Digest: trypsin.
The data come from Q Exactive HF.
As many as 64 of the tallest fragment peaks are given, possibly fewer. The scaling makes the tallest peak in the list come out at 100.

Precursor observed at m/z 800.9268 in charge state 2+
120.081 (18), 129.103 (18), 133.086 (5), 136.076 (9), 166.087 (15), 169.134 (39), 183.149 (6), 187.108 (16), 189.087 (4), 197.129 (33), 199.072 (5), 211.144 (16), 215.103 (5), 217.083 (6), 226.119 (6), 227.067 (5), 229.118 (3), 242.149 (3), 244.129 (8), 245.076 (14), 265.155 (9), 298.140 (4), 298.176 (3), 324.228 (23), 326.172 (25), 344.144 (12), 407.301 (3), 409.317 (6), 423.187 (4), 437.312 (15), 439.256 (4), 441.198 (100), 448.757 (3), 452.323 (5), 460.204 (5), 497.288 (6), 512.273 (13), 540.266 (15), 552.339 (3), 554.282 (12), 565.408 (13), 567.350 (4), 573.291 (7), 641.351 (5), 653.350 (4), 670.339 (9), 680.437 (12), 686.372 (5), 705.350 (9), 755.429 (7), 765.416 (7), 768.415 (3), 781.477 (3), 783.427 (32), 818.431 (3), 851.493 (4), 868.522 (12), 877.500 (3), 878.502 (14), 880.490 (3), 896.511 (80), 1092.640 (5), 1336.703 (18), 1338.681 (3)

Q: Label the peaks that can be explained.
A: internal-PVED (441.198), b8 (896.511), b7 (783.427), internal-PVE (326.172), internal-PLL (324.228), b12 (1336.703), immonium F (120.081), internal-PVEDV (540.266), y1 (166.087), internal-PLLL (437.312), b8-H2O (878.502), a8 (868.522), internal-VED (344.144), y6 (705.350), b6 (670.339), y2 (265.155), b7-H2O (765.416), a7 (755.429), b2 (217.083), b9(2+) (497.288), b10 (1092.640), b2-H2O (199.072), b4 (460.204), internal-KPLL (452.323), internal-LPVE (439.256), a2 (189.087), b8(2+) (448.757), y7 (818.431)

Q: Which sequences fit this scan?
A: DTDKPLLLPVEDVF - 99%

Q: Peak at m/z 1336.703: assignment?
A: m/z 1336.703 is b12: the first 12 residues (DTDKPLLLPVED), charge 1+.

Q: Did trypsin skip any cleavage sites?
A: None.

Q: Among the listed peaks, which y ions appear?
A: y1, y2, y6 and y7.